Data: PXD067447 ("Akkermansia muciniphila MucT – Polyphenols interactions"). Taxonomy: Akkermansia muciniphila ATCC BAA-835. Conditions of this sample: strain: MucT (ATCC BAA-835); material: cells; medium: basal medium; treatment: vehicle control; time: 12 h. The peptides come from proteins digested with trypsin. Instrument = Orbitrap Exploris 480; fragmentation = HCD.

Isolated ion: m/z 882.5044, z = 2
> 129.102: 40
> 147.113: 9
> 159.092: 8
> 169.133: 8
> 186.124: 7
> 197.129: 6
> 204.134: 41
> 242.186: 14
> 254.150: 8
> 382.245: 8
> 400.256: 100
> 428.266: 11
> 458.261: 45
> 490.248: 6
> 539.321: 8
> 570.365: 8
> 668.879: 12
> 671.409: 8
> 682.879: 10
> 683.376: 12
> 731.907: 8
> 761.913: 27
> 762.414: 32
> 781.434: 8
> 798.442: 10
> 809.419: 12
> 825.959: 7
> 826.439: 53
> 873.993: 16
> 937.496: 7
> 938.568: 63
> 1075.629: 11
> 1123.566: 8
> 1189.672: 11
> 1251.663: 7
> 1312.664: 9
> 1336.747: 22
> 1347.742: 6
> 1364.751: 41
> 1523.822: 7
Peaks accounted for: y1 +K 147.11, y2 +G 204.13, y4 +PV 400.26, y6 +GL 570.37, y7 +T 671.41, y10 +PGL 938.57, y11 +H 1075.63, y12 +N 1189.67, y13 +F 1336.75, y13²⁺ 668.88, y14²⁺ +W 761.91, y15²⁺ +K 825.96, b2 +LK 242.19, b3 +W 428.27, b6 +FNH 826.44, b11 1251.66, b12 +L 1364.75, b12²⁺ 682.88, y1-H2O 129.10, y2-H2O 186.12, y4-H2O 382.25, b6-NH3 809.42, a6 798.44, precursor-NH3²⁺ 873.99, int. PV-CO 169.13, int. PV 197.13, int. PVG 254.15, int. PGLTGL 539.32, Imm-W 159.09, b12²⁺+i 683.38, y14²⁺+i 762.41
Rank 1: LKWFNHPGLTGLPVGK - 99%
Formula: C85H130N22O19
Mass error: +3.4 ppm
Taxon: Akkermansia muciniphila
Measured neutral mass: 1762.994 Da
Residues whose order the peaks leave open: P7-L9, P13-V14